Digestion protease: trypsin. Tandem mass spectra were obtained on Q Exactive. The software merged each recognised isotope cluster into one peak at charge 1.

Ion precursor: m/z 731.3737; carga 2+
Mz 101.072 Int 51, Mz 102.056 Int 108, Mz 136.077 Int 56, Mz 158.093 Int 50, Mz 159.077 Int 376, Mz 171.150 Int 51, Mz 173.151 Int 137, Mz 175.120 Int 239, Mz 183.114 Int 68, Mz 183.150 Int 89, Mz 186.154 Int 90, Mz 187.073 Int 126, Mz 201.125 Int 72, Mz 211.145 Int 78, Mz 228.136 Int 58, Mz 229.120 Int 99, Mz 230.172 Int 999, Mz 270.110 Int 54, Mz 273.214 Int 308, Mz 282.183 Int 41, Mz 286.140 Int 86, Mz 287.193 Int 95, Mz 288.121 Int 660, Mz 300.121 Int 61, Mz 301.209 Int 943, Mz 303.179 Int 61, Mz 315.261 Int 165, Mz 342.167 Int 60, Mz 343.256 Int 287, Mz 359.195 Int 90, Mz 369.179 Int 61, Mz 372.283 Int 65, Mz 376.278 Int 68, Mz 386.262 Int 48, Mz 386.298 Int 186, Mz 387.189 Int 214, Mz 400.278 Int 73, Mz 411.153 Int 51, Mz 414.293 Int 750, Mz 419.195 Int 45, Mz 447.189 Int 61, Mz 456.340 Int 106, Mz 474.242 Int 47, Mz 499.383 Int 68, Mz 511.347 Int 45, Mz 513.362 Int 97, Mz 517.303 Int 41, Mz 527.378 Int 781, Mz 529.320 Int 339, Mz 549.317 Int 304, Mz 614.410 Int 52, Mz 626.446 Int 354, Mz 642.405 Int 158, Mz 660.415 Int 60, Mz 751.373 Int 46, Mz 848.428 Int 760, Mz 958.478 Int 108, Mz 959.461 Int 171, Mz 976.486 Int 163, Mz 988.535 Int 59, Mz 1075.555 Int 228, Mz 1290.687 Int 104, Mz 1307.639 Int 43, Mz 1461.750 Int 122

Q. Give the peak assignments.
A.
175.120,y(1)+ +R
303.179,y(3)+ +GA
549.317,y(5)+ +FV
751.373,y(7)+ +SD
848.428,y(8)+ +P
976.486,y(9)+ +Q
1075.555,y(10)+ +V
159.077,b(2)+ +TG
288.121,b(3)+ +E
387.189,b(4)+ +V
158.093,y(1)-NH3+
958.478,y(9)-H2O+
959.461,y(9)-NH3+
270.110,b(3)-H2O+
369.179,b(4)-H2O+
359.195,a(4)+
228.136,int VGA
286.140,int GEV
300.121,int PSD
419.195,int DFVG
447.189,int PSDF
101.072,imm. Q
102.056,imm. E

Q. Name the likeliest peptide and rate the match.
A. TGEVVQPSDFVGAR, 0.99

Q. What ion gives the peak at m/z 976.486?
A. For m/z 976.486, the assignment is y(9)+: the last 9 residues (QPSDFVGAR), charge 1+.

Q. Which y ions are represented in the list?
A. y1, y3, y5, y7, y8, y9 and y10.

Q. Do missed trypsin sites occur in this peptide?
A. None.